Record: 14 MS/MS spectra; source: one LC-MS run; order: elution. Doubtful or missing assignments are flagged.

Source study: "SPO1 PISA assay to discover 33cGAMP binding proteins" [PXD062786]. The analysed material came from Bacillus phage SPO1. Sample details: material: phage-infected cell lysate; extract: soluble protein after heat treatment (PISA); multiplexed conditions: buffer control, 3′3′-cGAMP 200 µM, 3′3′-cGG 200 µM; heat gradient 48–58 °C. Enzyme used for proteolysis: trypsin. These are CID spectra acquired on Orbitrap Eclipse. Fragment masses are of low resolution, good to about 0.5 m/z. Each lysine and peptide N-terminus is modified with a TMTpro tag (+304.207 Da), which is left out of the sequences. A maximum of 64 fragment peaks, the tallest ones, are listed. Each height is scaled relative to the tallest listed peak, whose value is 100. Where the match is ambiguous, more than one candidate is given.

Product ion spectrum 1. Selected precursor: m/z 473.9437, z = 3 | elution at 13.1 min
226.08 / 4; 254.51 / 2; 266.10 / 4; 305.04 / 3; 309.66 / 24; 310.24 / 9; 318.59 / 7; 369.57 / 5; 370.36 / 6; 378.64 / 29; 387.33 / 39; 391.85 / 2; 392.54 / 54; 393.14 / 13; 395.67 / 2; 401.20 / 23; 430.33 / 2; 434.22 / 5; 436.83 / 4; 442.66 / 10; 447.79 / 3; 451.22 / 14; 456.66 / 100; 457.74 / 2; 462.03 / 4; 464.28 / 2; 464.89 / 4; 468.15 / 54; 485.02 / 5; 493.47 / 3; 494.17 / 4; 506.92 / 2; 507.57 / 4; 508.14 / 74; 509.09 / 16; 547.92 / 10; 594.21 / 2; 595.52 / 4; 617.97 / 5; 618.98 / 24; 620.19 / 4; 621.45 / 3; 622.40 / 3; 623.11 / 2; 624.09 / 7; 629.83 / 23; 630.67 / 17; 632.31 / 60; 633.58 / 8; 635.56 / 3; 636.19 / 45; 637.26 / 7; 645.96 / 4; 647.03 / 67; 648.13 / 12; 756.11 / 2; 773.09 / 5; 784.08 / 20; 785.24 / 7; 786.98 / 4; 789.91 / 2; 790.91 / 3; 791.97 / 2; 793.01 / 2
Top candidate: ENVHQGK 99%
Cleavages seen: 5 of 6; Measured neutral mass: 1418.809 Da
Peak annotations: 387.33 -> y4++; 392.54 -> b4++; 451.22 -> y1; 456.66 -> b5++; 468.15 -> precursor-H2O+++; 508.14 -> y2; 509.09 -> y2 13C; 547.92 -> b2; 636.19 -> y3; 637.26 -> y3 13C; 647.03 -> b3; 648.13 -> b3 13C; 773.09 -> y4; 784.08 -> b4; 785.24 -> b4 13C

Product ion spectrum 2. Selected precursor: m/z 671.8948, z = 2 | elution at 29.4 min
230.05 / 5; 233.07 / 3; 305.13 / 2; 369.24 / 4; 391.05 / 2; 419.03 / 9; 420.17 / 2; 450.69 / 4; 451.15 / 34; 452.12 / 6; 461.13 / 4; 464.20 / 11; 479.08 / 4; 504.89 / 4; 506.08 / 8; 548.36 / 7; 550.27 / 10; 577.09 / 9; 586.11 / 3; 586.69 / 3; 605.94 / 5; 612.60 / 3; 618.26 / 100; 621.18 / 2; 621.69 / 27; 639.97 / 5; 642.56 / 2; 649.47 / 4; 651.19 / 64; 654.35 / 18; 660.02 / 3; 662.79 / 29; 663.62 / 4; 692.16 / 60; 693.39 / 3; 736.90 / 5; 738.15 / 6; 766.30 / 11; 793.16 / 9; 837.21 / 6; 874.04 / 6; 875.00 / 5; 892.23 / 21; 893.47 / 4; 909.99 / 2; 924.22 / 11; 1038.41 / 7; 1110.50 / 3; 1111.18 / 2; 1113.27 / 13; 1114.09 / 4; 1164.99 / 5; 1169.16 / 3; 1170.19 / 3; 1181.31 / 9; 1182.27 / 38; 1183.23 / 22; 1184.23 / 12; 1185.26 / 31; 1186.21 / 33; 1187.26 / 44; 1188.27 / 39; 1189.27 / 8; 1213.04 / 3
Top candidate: NSADTVK 99%
Cleavages seen: 6 of 6; Measured neutral mass: 1341.775 Da
Peak annotations: 391.05 -> a1; 419.03 -> b1; 420.17 -> b1 13C; 451.15 -> y1; 452.12 -> y1 13C; 506.08 -> b2; 550.27 -> y2; 577.09 -> b3; 651.19 -> y3; 662.79 -> precursor-H2O++; 692.16 -> b4; 766.30 -> y4; 793.16 -> b5; 837.21 -> y5; 892.23 -> b6; 924.22 -> y6

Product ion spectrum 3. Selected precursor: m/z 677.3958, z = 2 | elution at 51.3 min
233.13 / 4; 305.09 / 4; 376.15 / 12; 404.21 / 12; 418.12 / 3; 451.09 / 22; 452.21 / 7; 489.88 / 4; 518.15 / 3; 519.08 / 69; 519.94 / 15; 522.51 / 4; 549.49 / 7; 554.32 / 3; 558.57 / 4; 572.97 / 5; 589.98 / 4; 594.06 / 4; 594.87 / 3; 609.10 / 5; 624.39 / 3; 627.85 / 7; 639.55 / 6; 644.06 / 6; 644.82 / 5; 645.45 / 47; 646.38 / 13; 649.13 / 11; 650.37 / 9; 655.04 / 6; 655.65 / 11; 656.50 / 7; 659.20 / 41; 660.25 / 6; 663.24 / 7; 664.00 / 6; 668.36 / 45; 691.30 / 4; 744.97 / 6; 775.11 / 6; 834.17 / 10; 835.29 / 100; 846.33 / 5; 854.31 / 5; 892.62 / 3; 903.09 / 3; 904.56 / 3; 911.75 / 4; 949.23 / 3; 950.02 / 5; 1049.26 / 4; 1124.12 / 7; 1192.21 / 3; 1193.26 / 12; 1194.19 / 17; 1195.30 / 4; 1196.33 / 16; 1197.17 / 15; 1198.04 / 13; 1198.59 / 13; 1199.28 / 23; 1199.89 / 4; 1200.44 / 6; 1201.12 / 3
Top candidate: VDPETGK 75%
Measured neutral mass: 1352.777 Da
Peak annotations: 376.15 -> a1; 404.21 -> b1; 418.12 -> y5++; 451.09 -> y1; 452.21 -> y1 13C; 519.08 -> b2; 519.94 -> b2 13C; 609.10 -> y3; 668.36 -> precursor-H2O++; 835.29 -> y5; 846.33 -> b5

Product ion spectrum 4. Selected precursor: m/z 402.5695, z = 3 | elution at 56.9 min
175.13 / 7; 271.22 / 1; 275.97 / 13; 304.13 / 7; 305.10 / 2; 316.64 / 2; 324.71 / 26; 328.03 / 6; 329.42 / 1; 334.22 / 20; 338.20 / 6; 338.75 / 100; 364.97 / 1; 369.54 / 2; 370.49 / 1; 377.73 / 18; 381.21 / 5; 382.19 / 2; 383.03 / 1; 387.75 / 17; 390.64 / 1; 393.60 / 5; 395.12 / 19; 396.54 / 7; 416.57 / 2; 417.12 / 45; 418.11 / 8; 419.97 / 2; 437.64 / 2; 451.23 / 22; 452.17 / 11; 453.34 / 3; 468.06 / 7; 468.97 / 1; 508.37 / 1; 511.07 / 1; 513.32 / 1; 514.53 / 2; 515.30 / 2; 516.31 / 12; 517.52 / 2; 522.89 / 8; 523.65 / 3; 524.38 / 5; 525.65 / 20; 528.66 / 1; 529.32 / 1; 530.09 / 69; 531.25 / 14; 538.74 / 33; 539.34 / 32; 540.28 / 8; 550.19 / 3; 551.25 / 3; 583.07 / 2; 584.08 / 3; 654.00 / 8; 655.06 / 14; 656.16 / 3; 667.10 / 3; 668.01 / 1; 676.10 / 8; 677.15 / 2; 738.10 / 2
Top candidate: YAHLIER 99%
Cleavages seen: 6 of 6; Measured neutral mass: 1204.687 Da
Peak annotations: 175.13 -> y1; 304.13 -> y2; 334.22 -> y5++; 338.75 -> b3++; 395.12 -> b4++; 417.12 -> y3; 418.11 -> y3 13C; 468.06 -> b1; 468.97 -> b1 13C; 516.31 -> b6++; 530.09 -> y4; 531.25 -> y4 13C; 539.34 -> b2; 540.28 -> b2 13C

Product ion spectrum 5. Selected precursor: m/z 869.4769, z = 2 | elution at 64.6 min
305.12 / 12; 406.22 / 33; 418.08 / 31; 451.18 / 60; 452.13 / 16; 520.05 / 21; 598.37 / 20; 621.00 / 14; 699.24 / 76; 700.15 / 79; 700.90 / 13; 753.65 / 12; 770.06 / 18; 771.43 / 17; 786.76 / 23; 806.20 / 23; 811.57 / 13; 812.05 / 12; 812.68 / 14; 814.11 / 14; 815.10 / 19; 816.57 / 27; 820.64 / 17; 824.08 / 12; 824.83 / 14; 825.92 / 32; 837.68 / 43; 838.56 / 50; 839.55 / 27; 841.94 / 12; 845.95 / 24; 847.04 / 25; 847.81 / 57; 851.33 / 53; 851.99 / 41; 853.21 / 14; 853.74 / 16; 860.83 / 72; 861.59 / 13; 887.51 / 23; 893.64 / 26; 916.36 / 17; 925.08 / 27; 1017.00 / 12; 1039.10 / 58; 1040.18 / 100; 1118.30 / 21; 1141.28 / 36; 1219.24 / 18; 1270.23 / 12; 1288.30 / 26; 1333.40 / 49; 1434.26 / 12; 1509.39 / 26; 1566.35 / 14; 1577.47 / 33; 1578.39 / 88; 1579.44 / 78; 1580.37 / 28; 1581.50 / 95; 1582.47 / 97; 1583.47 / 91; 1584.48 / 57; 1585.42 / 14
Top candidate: TNTTTTDTFK 90%
Cleavages seen: 7 of 9; Measured neutral mass: 1736.939 Da
Peak annotations: 406.22 -> b1; 451.18 -> y1; 452.13 -> y1 13C; 520.05 -> b2; 598.37 -> y2; 621.00 -> b3; 699.24 -> y3; 806.20 -> b5-NH3; 814.11 -> y4

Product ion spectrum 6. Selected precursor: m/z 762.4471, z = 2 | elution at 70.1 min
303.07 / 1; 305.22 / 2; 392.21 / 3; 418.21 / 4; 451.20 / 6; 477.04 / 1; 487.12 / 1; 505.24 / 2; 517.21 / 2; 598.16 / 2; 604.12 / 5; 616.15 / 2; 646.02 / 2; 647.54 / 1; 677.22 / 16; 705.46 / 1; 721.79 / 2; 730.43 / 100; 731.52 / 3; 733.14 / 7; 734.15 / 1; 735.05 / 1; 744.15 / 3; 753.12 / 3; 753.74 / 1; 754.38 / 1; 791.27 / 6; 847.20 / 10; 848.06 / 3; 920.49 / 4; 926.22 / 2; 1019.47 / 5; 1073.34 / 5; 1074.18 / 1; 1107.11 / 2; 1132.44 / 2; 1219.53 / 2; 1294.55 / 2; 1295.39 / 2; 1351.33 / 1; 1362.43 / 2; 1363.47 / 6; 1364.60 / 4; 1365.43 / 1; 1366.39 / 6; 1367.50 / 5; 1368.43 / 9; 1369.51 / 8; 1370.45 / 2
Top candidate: SIVENPEK 99%
Cleavages seen: 6 of 7; Measured neutral mass: 1522.880 Da
Peak annotations: 392.21 -> b1; 451.20 -> y1; 505.24 -> b2; 604.12 -> b3; 677.22 -> y3; 733.14 -> b4; 734.15 -> b4 13C; 791.27 -> y4; 847.20 -> b5; 848.06 -> b5 13C; 920.49 -> y5; 926.22 -> b6-H2O; 1019.47 -> y6; 1073.34 -> b7; 1074.18 -> b7 13C; 1132.44 -> y7

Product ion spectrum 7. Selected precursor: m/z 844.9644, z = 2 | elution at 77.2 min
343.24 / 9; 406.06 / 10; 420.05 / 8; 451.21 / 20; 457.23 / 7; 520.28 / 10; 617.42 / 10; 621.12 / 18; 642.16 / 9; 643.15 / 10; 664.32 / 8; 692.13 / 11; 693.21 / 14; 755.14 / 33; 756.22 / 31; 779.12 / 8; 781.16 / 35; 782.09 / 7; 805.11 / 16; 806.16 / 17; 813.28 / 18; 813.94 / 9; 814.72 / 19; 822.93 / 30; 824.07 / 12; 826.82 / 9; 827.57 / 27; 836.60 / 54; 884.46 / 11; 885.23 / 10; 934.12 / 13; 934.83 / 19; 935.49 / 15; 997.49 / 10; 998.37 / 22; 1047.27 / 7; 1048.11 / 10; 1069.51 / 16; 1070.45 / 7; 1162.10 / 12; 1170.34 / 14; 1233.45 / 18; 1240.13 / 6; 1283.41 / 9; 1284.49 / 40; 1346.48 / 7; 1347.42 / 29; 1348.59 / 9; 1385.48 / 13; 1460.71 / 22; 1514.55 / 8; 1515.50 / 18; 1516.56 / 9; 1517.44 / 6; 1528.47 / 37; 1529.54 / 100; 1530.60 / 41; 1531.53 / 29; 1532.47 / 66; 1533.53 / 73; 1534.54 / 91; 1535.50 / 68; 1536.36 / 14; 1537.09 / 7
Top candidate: TNTALELNANPAR 90%
Cleavages seen: 10 of 12; Measured neutral mass: 1687.914 Da
Peak annotations: 343.24 -> y3; 406.06 -> b1; 457.23 -> y4; 520.28 -> b2; 621.12 -> b3; 642.16 -> y6; 664.32 -> a4; 692.13 -> b4; 755.14 -> y7; 805.11 -> b5; 836.60 -> precursor-NH3++; 884.46 -> y8; 997.49 -> y9; 1047.27 -> b7; 1283.41 -> y12; 1346.48 -> b10; 1514.55 -> b12

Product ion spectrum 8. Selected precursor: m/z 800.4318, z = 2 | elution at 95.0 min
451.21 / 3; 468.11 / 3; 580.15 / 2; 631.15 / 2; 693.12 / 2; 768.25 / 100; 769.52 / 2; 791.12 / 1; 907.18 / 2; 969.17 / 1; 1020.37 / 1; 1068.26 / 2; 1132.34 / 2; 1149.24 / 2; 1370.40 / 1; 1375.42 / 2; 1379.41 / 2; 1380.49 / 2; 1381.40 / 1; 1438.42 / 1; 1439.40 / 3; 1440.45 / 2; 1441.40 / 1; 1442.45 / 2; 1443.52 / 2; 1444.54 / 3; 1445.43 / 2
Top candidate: YYM[Oxidation]ELEK 90%
Cleavages seen: 5 of 6; Measured neutral mass: 1598.849 Da
Peak annotations: 451.21 -> y1; 468.11 -> b1; 580.15 -> y2; 631.15 -> b2; 907.18 -> b4; 1132.34 -> y6; 1149.24 -> b6

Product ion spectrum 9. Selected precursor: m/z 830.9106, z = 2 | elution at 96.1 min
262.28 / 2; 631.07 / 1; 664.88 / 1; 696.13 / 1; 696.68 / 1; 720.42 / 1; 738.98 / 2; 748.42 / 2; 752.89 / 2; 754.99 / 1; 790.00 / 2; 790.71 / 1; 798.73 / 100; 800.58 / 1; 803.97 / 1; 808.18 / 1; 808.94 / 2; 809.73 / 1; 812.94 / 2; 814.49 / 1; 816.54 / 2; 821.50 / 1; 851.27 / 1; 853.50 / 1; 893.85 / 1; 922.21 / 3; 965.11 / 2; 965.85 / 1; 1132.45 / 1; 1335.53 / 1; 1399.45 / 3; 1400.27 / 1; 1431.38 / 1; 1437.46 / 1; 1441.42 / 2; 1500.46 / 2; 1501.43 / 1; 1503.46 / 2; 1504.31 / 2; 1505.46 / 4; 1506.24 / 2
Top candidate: M[Oxidation]EDIIFAGSDSR 90%
Cleavages seen: 2 of 11; Measured neutral mass: 1659.807 Da
Peak annotations: 922.21 -> b5; 1399.45 -> b10; 1400.27 -> b10 13C

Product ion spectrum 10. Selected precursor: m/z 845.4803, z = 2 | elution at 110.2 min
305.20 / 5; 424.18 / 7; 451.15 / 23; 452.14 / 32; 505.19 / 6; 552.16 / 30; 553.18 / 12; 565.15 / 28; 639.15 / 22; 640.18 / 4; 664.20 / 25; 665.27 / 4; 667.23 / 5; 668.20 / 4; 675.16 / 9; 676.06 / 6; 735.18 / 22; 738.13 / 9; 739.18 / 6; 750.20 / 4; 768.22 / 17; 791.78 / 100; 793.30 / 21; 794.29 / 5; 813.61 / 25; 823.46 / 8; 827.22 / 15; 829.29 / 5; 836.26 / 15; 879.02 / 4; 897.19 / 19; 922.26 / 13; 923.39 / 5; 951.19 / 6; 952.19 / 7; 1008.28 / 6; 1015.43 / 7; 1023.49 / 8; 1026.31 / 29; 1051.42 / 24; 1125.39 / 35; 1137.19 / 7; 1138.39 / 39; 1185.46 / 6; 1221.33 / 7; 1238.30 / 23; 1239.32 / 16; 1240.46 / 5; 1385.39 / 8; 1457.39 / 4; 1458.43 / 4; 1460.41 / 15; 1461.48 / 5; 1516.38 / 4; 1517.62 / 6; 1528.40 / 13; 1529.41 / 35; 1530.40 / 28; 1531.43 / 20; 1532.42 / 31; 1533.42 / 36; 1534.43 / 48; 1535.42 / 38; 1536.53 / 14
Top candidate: FIVEEESTK 99%
Cleavages seen: 8 of 8; Measured neutral mass: 1688.946 Da
Peak annotations: 424.18 -> a1; 451.15 -> y1; 452.14 -> b1; 552.16 -> y2; 553.18 -> y2 13C; 565.15 -> b2; 639.15 -> y3; 640.18 -> y3 13C; 664.20 -> b3; 665.27 -> b3 13C; 750.20 -> y4-H2O; 768.22 -> y4; 793.30 -> b4; 794.29 -> b4 13C; 836.26 -> precursor-H2O++; 897.19 -> y5; 922.26 -> b5; 923.39 -> b5 13C; 1008.28 -> y6-H2O; 1026.31 -> y6; 1051.42 -> b6; 1125.39 -> y7; 1138.39 -> b7

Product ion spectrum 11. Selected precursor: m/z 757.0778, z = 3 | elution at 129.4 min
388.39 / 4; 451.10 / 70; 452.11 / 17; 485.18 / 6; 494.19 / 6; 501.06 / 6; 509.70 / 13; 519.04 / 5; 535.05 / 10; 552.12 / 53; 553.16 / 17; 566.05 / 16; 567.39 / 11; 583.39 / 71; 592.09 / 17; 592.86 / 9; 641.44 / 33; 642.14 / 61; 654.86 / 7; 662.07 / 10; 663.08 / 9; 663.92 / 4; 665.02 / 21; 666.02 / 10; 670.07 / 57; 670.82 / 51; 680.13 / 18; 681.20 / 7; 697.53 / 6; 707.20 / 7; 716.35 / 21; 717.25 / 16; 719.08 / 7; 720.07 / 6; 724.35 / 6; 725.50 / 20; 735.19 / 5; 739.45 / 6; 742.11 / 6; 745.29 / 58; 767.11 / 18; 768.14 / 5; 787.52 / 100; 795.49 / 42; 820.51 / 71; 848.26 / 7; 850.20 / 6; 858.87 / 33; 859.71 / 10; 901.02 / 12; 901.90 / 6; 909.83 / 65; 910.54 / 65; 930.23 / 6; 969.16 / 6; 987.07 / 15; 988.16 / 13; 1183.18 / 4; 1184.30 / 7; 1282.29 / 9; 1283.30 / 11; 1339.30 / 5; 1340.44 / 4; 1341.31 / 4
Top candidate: DVTVESTFVGYSQTK 99%
Cleavages seen: 8 of 14; Measured neutral mass: 2268.212 Da
Peak annotations: 451.10 -> y1; 452.11 -> y1 13C; 494.19 -> y6++; 501.06 -> b2-H2O; 509.70 -> b7-H2O++; 519.04 -> b2; 535.05 -> y2-NH3 or y7-NH3++; 552.12 -> y2; 553.16 -> y2 13C; 592.09 -> a3 or b8++; 642.14 -> b9++; 670.07 -> b10++; 680.13 -> y3; 681.20 -> y3 13C; 719.08 -> b4; 795.49 -> b12++; 848.26 -> b5; 850.20 -> b13-H2O++; 909.83 -> b14++; 930.23 -> y5; 1282.29 -> b9

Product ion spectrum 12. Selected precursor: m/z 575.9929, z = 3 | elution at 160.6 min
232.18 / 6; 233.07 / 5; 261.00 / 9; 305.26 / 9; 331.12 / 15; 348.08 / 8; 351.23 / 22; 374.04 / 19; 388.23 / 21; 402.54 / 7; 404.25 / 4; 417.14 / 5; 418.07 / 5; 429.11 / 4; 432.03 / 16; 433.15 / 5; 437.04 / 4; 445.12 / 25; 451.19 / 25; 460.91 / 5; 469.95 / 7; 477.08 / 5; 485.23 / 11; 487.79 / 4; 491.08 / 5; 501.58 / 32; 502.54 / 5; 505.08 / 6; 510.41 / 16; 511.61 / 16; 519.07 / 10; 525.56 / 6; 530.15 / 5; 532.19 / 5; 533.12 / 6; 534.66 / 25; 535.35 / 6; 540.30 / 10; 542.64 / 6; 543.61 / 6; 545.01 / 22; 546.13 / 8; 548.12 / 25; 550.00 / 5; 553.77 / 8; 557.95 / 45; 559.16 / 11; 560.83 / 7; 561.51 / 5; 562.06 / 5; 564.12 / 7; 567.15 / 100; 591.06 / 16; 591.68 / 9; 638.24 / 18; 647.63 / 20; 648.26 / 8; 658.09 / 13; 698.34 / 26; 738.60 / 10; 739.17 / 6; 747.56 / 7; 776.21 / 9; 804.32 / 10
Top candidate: TVDADYVLITVGR 90%
Cleavages seen: 8 of 12; Measured neutral mass: 1724.957 Da
Peak annotations: 331.12 -> y3; 432.03 -> y4; 433.15 -> y4 13C; 477.08 -> a2; 485.23 -> b6++; 505.08 -> b2; 534.66 -> b7++; 545.01 -> y5; 546.13 -> y5 13C; 553.77 -> y10++; 591.06 -> b8++; 647.63 -> b9++; 658.09 -> y6; 698.34 -> b10++; 776.21 -> b12++

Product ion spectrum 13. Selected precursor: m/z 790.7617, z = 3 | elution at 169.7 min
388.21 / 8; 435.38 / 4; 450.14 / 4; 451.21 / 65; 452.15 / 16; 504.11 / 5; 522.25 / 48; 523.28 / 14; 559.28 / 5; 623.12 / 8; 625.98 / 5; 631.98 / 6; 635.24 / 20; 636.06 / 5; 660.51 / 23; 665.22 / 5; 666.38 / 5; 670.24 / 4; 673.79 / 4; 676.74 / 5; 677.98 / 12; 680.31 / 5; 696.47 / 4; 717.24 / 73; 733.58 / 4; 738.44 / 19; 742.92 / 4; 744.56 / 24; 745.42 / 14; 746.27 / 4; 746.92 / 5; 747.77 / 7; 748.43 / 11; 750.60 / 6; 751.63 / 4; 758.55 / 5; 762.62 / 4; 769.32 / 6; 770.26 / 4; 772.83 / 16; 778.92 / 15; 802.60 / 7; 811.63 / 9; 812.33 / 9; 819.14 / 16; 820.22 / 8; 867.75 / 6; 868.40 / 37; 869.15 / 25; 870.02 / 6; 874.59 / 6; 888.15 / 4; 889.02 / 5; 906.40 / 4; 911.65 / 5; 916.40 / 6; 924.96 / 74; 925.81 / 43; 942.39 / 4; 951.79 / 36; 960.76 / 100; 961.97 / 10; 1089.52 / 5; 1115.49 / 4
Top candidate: M[Oxidation]YDIVTEGTYEIIAK 90%
Cleavages seen: 5 of 14; Measured neutral mass: 2369.263 Da
Peak annotations: 451.21 -> y1; 522.25 -> y2; 523.28 -> y2 13C; 635.24 -> y3; 636.06 -> y3 13C; 738.44 -> b10-H2O++; 748.43 -> y4; 868.40 -> b12++; 924.96 -> b13++; 942.39 -> b5; 960.76 -> b14++

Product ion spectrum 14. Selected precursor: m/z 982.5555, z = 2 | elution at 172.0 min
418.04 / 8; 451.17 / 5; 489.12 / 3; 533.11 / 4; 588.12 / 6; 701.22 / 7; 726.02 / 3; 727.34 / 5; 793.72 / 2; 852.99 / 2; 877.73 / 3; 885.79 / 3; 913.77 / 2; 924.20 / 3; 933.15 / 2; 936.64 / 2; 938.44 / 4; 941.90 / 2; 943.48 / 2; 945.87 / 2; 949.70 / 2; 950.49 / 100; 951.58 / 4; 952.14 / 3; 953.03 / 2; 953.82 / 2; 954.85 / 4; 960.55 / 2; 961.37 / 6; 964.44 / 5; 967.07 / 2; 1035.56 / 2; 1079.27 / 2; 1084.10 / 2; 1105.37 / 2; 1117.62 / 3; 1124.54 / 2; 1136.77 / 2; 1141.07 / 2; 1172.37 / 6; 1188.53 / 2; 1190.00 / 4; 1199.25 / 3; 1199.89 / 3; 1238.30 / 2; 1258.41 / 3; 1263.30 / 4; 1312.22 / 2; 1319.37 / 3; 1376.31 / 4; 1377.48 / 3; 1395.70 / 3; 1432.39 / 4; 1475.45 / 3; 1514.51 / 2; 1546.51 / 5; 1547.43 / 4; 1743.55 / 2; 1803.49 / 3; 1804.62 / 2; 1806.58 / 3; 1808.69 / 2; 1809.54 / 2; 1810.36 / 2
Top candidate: LAVIGAM[Oxidation]EEEVTILR 90%
Cleavages seen: 5 of 14; Measured neutral mass: 1963.096 Da
Peak annotations: 418.04 -> b1; 489.12 -> b2; 588.12 -> b3; 701.22 -> b4; 1105.37 -> b8; 1263.30 -> y11; 1475.45 -> y13